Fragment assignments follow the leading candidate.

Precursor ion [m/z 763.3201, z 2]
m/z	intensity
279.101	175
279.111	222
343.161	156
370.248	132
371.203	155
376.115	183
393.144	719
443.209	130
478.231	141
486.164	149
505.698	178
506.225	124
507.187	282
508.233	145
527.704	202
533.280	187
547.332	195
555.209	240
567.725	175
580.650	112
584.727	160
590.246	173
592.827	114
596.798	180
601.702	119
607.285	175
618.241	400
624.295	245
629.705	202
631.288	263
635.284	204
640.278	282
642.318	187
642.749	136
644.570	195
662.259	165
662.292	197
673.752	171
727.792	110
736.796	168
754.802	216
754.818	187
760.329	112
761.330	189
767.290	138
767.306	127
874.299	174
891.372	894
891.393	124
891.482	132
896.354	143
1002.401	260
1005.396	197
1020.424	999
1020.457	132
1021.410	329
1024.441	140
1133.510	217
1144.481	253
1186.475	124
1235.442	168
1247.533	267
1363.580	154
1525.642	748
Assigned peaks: 631.29 y4, 760.33 y5, 891.37 y6, 1020.42 y7, 1133.51 y8, 1247.53 y9, 279.10 b2, 393.14 b3, 506.23 b4, 370.25 y3-H2O, 1002.40 y7-H2O, 376.12 b3-NH3, 618.24 b5-NH3, 478.23 a4, 754.80 parent-NH3^2+, 1525.64 parent, 343.16 int DNL, 486.16 int EY(ph)L
Top hit: YDNLEMEY(ph)LQK
Reliability: 0.99
Alternative assignments: none in contention
Elemental formula: C64H97N14O25PS
Calculated monoisotopic mass: 1524.6208 Da
Precursor error: +3.2 ppm
Share of listed intensity explained: 43%
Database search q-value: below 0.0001
From protein: Nuclear pore complex protein Nup133 (NUP133, Q8WUM0)
Residues: 832-842
Protein's organism: Homo sapiens
Measured neutral mass: 1524.626 Da
Order not fixed by the main ion series: Y1-D2, Y8-K11

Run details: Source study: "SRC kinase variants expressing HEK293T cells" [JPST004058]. The sample was taken from Homo sapiens. Sample details: strain: HEK293T; material: cell lysate; extract: TiO2 phosphopeptide enrichment. enzyme=trypsin.